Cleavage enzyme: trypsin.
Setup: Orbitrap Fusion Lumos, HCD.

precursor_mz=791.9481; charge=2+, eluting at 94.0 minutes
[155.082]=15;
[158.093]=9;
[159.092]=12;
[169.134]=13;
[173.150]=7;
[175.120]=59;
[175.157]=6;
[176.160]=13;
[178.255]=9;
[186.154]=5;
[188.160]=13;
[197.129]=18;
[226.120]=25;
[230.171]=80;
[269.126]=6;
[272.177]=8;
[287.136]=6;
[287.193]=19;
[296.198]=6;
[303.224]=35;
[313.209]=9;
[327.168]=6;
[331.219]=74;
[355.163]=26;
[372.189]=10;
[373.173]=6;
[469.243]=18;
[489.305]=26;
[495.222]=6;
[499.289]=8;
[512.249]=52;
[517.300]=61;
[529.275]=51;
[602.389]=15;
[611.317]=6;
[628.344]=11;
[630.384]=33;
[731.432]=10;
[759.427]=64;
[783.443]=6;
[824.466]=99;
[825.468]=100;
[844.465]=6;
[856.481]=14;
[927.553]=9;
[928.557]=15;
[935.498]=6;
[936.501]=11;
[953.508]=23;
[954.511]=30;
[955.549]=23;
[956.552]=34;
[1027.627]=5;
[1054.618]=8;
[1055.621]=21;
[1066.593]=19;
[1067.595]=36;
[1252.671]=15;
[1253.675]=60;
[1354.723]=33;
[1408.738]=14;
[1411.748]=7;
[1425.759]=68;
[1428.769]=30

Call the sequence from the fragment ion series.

The precursor at m/z 791.9481 with charge 2+ has a neutral mass of 1581.882 Da.

y series from the C-terminal end, starting value H2O + H+ (19.018):
y1 175.120: +156.102 = R
y ion 529.275: +354.155 = a gap that this step does not resolve
y ion 628.344: +99.069 = V
y ion 824.466: +196.122 = a gap consistent with P + V
y ion 953.508: +129.042 = E
y ion 1066.593: +113.085 = L/I
y ion 1252.671: +186.078 = W
The gap from the last y ion to the whole peptide (MH+) is 330.22, which corresponds to T with the terminal +229.16

b ladder from the N-terminus, baseline proton = 1.007:
b1 331.219: +330.212 = T with the terminal +229.16
b2 517.300: +186.081 = W
b3 630.384: +113.084 = L/I
b4 759.427: +129.043 = E
b5 856.481: +97.054 = P
b6 955.549: +99.068 = V
b7 1054.618: +99.069 = V

These steps get as far as (tmt)-TWLEPVV[354.155]R, leaving the gaps open. Any L could be I.

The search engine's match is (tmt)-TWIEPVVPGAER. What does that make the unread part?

354.155 = PGAE (calculated 354.154)
Calculated mass 1581.872 Da; observed 1581.882 Da.

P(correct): 0.99
Fragment matches:
mz,ion
175.12,y1 +R
529.28,y5
628.34,y6 +V
824.47,y8 +PV
953.51,y9 +E
1066.59,y10 +I
1252.67,y11 +W
331.22,b1 +(tmt)-T
517.30,b2 +W
630.38,b3 +I
759.43,b4 +E
856.48,b5 +P
955.55,b6 +V
1054.62,b7 +V
158.09,y1-17
287.14,y2-17
512.25,y5-17
611.32,y6-17
935.50,y9-18
499.29,b2-18
303.22,a1
489.31,a2
602.39,a3
731.43,a4
927.55,a6
155.08,internal PG
169.13,internal PV-28
197.13,internal PV
226.12,internal PGA
296.20,internal PVV
355.16,internal PGAE
159.09,immonium W
230.17,cleaved tag
825.47,y8 M+1